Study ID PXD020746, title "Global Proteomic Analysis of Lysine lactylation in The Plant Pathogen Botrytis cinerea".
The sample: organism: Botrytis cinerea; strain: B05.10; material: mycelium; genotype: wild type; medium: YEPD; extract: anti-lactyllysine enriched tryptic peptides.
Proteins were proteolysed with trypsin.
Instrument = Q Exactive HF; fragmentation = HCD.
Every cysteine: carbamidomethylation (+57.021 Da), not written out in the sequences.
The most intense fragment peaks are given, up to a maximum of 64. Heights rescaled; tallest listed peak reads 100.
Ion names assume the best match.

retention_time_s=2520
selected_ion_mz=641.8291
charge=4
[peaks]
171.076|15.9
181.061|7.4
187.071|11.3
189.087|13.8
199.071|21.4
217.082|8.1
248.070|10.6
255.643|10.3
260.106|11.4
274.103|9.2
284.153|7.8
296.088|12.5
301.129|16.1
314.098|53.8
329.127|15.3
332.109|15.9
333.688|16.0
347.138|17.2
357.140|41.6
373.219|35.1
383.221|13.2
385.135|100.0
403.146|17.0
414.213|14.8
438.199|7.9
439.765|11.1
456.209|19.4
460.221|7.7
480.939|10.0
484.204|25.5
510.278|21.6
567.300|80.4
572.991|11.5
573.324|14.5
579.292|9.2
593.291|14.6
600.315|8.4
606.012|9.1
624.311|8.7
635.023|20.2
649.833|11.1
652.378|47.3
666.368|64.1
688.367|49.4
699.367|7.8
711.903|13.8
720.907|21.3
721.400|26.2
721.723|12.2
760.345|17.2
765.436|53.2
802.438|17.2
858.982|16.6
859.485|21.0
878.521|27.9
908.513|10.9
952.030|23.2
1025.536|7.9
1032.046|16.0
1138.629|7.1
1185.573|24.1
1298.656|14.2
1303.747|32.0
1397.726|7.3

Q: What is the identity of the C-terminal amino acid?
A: R = arginine.

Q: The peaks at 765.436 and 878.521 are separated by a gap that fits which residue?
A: Observed difference: 113.085. Matching residue: leucine or isoleucine (L/I). Residue mass: 113.084.

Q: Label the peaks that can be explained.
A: 373.219 is y3 +PTR | 510.278 is y4 +H | 255.643 is y4 2+ | 567.300 is y5 +G | 284.153 is y5 2+ | 666.368 is y6 +V | 333.688 is y6 2+ | 765.436 is y7 +V | 383.221 is y7 2+ | 878.521 is y8 +I | 439.765 is y8 2+ | 1303.747 is y13 | 652.378 is y13 2+ | 720.907 is y14 2+ +H | 480.939 is y14 3+ | 802.438 is y15 2+ +Y | 858.982 is y16 2+ +L | 572.991 is y16 3+ | 908.513 is y17 2+ +V | 606.012 is y17 3+ | 952.030 is y18 2+ +S | 635.023 is y18 3+ | 1032.046 is y19 2+ +C | 688.367 is y19 3+ | 217.082 is b2 +ES | 332.109 is b3 +D | 403.146 is b4 +A | 711.903 is y14-H2O 2+ | 199.071 is b2-H2O | 314.098 is b3-H2O | 385.135 is b4-H2O | 484.204 is b5-H2O | 189.087 is a2 | 187.071 is internal-DA | 248.070 is internal-CS | 260.106 is internal-VC | 274.103 is internal-SDA | 301.129 is internal-YH | 329.127 is internal-VCS-H2O | 347.138 is internal-VCS | 414.213 is internal-LYH | 460.221 is internal-CSVL | 573.324 is y16 3+ iso1 | 859.485 is y16 2+ iso1

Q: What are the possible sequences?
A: ESDAVCSVLYHPATGVIVVGHPTR
Reliability: 99%
Competing matches: none in contention

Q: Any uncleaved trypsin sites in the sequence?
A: Zero.

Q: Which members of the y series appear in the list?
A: y3, y4, y5, y6, y7, y8, y13, y14, y15, y16, y17, y18 and y19.